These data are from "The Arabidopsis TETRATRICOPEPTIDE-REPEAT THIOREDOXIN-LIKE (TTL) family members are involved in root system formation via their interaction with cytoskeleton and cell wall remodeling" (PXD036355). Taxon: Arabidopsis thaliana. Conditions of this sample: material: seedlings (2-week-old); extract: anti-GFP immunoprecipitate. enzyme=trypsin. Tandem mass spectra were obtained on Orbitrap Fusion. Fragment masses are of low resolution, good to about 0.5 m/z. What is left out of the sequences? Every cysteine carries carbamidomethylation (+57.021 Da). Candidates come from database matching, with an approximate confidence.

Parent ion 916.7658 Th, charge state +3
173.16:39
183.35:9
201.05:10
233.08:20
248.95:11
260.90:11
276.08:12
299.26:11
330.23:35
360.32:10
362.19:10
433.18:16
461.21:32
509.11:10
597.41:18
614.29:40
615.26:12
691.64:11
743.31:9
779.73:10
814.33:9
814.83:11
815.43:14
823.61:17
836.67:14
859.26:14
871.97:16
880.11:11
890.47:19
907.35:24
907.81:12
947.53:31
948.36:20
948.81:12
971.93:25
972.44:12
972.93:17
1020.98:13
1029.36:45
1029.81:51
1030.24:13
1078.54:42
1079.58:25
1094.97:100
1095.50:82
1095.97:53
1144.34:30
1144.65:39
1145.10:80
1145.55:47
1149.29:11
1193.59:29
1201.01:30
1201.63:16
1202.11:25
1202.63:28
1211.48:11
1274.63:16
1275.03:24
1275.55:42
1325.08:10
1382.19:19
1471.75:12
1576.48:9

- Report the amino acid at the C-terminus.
  R = arginine.

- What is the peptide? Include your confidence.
  VTFLVMDEADRMFDMGFEPQITR (secure)

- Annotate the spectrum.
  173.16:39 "a2"
183.35:9 "?"
201.05:10 "b2"
233.08:20 "?"
248.95:11 "?"
260.90:11 "?"
276.08:12 "y2"
299.26:11 "?"
330.23:35 "b3-H2O"
360.32:10 "?"
362.19:10 "?"
433.18:16 "?"
461.21:32 "b4"
509.11:10 "?"
597.41:18 "y10^2+ or y5-NH3"
614.29:40 "y5"
615.26:12 "y5 isotope"
691.64:11 "?"
743.31:9 "y6"
779.73:10 "?"
814.33:9 "?"
814.83:11 "y13^2+"
815.43:14 "?"
823.61:17 "?"
836.67:14 "?"
859.26:14 "?"
871.97:16 "y14^2+"
880.11:11 "?"
890.47:19 "y7"
907.35:24 "y15^2+"
907.81:12 "?"
947.53:31 "y8"
948.36:20 "y8 isotope"
948.81:12 "?"
971.93:25 "y16^2+"
972.44:12 "?"
972.93:17 "?"
1020.98:13 "?"
1029.36:45 "?"
1029.81:51 "y17^2+"
1030.24:13 "?"
1078.54:42 "y9"
1079.58:25 "y9 isotope"
1094.97:100 "y18^2+"
1095.50:82 "?"
1095.97:53 "?"
1144.34:30 "?"
1144.65:39 "y19^2+"
1145.10:80 "?"
1145.55:47 "?"
1149.29:11 "?"
1193.59:29 "y10"
1201.01:30 "y20^2+"
1201.63:16 "?"
1202.11:25 "?"
1202.63:28 "?"
1211.48:11 "?"
1274.63:16 "?"
1275.03:24 "y21^2+"
1275.55:42 "?"
1325.08:10 "y22^2+"
1382.19:19 "?"
1471.75:12 "y12"
1576.48:9 "?"

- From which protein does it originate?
  DEAD-box ATP-dependent RNA helicase 42 (RH42, Q8H0U8), residues 680 to 702 (other genes whose proteins hold it: 2).

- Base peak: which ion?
  Ion y18^2+ is the peak at m/z 1094.97: the last 18 residues (MDEADRMFDMGFEPQITR), charge 2+.